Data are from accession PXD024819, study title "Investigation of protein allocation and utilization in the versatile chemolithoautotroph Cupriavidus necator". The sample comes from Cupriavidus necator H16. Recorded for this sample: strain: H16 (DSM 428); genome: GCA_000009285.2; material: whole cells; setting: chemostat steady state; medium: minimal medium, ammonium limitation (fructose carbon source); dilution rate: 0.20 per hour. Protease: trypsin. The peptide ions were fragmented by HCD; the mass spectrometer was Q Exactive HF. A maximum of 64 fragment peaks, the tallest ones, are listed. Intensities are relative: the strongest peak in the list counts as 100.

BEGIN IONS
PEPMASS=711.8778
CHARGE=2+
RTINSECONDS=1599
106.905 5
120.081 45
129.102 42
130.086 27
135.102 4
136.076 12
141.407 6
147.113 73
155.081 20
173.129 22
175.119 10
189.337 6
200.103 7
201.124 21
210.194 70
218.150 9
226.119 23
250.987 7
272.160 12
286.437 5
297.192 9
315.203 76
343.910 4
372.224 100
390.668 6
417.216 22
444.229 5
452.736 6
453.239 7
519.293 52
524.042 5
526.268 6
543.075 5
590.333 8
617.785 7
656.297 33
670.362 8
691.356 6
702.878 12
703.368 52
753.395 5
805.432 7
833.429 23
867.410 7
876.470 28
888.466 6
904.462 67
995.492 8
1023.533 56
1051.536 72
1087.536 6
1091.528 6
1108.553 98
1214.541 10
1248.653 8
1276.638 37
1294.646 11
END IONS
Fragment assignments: imm. F = 120.081, y1-H2O = 129.102, y1-NH3 = 130.086, imm. Y = 136.076, y1 = 147.113, int. GP = 155.081, y2-NH3 = 201.124, y2 = 218.150, int. GPA = 226.119, int. ATV = 272.160, y3-H2O = 297.192, y3 = 315.203, y4 = 372.224, b8^2 = 417.216, b9^2 = 452.736, y5 = 519.293, b10^2 = 526.268, y6 = 590.333, b7 = 670.362, parent-H2O^2 = 702.878, parent-NH3^2 = 703.368, y7 = 753.395, a8 = 805.432, b8 = 833.429, a9 = 876.470, b9 = 904.462, y10 = 995.492, a10 = 1023.533, b10 = 1051.536, b11-NH3 = 1091.528, b11 = 1108.553, a13 = 1248.653, b13 = 1276.638
Likeliest peptide: RATVGANYAFGPAK
How sure: high
Alternative assignments: none
Modifications: none | Molecular formula: C64H99N19O18 | Explained intensity: 80% | Source protein: Porin (H16_A3402, Q0K6A1) | Stretches of unproven order: R1-V4, G5-N7